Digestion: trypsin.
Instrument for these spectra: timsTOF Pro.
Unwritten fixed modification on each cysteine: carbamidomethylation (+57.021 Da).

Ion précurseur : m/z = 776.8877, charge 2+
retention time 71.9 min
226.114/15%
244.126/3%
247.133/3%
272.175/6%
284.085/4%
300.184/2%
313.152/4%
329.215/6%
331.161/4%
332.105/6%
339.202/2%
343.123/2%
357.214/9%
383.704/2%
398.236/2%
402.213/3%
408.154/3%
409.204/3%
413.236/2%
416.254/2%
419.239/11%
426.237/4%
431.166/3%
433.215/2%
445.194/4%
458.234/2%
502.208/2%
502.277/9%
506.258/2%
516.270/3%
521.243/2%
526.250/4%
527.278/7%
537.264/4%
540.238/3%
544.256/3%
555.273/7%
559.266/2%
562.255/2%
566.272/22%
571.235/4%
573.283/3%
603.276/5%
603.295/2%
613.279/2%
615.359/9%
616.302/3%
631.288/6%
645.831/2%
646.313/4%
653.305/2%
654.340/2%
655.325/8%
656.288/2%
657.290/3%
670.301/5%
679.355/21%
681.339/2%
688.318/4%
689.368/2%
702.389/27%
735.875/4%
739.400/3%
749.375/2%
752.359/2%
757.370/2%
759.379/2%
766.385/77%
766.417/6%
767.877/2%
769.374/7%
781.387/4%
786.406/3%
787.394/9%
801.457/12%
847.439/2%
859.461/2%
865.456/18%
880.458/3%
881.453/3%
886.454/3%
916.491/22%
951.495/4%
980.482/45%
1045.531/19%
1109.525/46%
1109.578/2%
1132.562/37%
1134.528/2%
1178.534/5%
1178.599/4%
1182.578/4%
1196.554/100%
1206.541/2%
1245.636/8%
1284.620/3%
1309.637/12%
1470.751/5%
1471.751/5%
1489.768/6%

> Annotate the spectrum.
y3 419.239, y4 566.272, y5 679.355, y6 766.385, y7 865.456, y8 980.482, y9 1109.525, y9²⁺ 555.273, y10 1196.554, y11 1309.637, y11²⁺ 655.325, b3 244.126, b4 357.214, b6 573.283, b7 688.318, b11 1134.528, y3-NH3 402.213, y4-CH4SO 502.277, y5-CH4SO 615.359, y6-CH4SO 702.389, y7-CH4SO 801.457, y7-H2O 847.439, y8-CH4SO 916.491, y9-CH4SO 1045.531, y10-CH4SO 1132.562, y10-H2O 1178.534, y11-CH4SO 1245.636, y11-H2O²⁺ 646.313, b3-H2O 226.114, b4-H2O 339.202, b5-H2O 426.237, b7-H2O 670.301, b8-H2O 769.374, a4 329.215, p-H2O²⁺ 767.877, int(SED) 332.105, int(LSED) 445.194

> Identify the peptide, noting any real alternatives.
GSVLSEDVSLM(ox)FPR
Est. probability: 99%
Probable second peptide in the scan: M(ox)VQEVAVQLFMDK/2 at m/z 777.39, with b5 603.276, y6 781.387, y7 880.458, y8 951.495